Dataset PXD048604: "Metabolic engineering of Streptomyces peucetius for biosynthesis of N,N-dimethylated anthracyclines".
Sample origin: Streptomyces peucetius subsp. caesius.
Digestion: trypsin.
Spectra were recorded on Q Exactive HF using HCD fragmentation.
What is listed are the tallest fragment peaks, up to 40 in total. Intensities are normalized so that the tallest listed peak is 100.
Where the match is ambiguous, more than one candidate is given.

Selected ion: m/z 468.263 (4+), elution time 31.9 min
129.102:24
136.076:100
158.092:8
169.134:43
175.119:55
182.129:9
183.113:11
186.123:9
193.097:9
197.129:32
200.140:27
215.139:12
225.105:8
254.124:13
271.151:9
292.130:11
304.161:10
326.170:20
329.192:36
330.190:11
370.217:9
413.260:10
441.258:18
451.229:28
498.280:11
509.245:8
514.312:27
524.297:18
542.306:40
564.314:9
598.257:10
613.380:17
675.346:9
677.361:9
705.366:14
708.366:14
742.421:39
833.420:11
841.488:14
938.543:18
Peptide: RVGGATYQVPVEVK(cam)PGR
Match confidence: 90%
Share of listed intensity explained: 68% | Bond coverage: 12 of 16 | Observed mass: 1869.023 Da
Matched peaks:
136.076: imm Y
175.119: y1
169.134: internal-VP-28
542.306: b6
742.421: y6
329.192: y3
197.129: internal-VP
514.312: y4
326.170: internal-PVE
938.543: y8
441.258: b5
524.297: b6-18
613.380: y5
705.366: b7
841.488: y7
833.420: b8
292.130: internal-YQ
413.260: a5
370.217: b4
158.092: y1-17